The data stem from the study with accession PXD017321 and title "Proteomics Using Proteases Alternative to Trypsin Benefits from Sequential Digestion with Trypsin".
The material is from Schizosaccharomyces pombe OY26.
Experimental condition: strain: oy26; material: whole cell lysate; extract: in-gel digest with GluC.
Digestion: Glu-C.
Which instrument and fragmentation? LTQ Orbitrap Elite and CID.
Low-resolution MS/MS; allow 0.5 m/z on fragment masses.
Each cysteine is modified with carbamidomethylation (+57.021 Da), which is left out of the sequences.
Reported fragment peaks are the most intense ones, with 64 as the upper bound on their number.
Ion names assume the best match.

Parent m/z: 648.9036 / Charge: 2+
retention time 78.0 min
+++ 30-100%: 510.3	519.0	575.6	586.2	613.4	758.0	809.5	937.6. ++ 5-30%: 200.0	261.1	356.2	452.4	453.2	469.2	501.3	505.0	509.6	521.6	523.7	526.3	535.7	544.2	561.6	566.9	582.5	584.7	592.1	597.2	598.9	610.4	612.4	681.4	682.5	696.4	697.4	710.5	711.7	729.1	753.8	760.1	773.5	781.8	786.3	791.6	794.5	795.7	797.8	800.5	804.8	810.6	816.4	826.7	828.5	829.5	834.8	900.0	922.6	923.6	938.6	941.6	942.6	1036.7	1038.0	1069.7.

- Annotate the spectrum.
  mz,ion
261.1,y_2 +LE
828.5,y_7
941.6,y_8 +L
1069.7,y_9 +Q
356.2,b_3 +NLQ
469.2,b_4 +L
696.4,b_6 +AR
809.5,b_7 +L
937.6,b_8 +K
1036.7,b_9 +V
519.0,b_9++
575.6,b_10++ +L
791.6,b_7-H2O
810.6,b_7 13C
829.5,y_7 13C
938.6,b_8 13C
942.6,y_8 13C

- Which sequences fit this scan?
  NLQLARLKVLE (high)

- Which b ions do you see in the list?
  b3, b4, b6, b7, b8, b9 and b10.

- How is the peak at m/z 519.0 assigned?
  It is b_9++ at m/z 519.0: the first 9 residues (NLQLARLKV), charge 2+.